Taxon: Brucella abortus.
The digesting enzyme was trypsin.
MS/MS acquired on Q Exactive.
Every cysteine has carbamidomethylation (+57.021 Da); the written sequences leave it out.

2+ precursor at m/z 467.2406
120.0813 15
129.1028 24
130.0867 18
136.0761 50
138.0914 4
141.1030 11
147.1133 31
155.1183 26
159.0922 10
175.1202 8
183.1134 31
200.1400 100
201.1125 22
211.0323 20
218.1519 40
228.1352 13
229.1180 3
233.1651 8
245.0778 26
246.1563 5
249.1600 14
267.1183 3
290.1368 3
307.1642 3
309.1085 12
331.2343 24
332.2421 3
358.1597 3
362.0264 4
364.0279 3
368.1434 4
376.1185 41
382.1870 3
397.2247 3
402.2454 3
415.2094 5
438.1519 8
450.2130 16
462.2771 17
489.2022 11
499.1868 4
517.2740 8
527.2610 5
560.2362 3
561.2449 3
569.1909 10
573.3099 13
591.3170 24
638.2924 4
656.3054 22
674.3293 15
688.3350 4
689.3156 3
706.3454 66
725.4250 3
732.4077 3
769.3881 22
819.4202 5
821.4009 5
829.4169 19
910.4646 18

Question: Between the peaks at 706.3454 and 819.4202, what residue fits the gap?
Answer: That is a gap of 113.0748, so it matches leucine or isoleucine (L/I) (residue mass 113.0841).

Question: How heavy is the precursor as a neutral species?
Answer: The calculation (m/z − 1.00728) × 2 returns 932.467 Da.

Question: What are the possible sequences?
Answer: NLDEMLAK, near certain

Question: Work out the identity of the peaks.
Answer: a2+ 200.14 | y6+ 706.35 | int(DEM) 376.12 | y2+ 218.15 | y1+ 147.11 | y1-H2O+ 129.10 | y3+ 331.23 | y5+ 591.32 | y1-NH3+ 130.09 | y4+ 462.28 | b2+ 228.14 | y5-H2O+ 573.31 | int(LDEM) 489.20 | y7+ 819.42 | y6-H2O+ 688.34 | int(LDE) 358.16 | y6-NH3+ 689.32

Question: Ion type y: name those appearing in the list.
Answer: y1, y2, y3, y4, y5, y6 and y7.